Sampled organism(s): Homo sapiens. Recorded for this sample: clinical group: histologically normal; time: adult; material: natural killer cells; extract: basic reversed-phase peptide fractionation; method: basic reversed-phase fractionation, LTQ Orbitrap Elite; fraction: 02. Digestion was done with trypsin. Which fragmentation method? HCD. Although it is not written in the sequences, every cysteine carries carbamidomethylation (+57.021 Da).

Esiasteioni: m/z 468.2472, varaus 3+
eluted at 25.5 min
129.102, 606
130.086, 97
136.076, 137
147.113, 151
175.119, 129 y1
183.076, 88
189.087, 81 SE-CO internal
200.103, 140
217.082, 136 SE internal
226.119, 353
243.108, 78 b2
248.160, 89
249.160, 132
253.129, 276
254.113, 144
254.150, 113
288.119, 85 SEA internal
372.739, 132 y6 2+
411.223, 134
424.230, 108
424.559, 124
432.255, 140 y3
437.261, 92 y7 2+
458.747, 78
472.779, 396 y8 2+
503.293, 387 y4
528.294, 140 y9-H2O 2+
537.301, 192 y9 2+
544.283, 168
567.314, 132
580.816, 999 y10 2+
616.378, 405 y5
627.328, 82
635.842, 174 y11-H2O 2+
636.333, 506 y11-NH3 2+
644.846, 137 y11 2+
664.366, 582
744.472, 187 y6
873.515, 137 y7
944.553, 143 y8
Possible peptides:
1. [+43.0058]-AQSEAEKLAKER | 0.99
Formula: C57H99N19O22; Theoretical neutral mass: 1401.7212 Da; Bond coverage: 10 of 11; Protein match: Moesin (MSN, P26038); Residues: 382-393; Neutral mass: 1401.720 Da